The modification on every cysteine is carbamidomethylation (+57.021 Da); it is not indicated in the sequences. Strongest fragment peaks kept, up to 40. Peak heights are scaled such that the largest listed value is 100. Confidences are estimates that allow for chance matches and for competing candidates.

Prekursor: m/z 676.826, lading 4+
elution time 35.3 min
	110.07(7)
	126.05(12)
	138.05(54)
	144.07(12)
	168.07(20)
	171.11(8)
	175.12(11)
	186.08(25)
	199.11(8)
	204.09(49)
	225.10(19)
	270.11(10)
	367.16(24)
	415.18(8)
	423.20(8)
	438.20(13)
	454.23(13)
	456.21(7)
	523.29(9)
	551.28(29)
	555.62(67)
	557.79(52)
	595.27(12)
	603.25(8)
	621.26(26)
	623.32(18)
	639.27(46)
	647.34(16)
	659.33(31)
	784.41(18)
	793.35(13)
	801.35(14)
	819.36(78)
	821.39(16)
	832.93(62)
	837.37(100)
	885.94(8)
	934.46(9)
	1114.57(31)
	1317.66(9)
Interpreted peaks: 175.12 [y1 +R]; 934.46 [y17^2+]; 623.32 [y17^3+]
Best match: [+42.0106]-QDKIYFMAGSSRKEAESSPFVER
Confidence: possible, 40%
Precursor neutral mass: 2703.275 Da

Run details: The biological material was derived from Homo sapiens. Enzyme: trypsin. Ion dissociation was performed by HCD.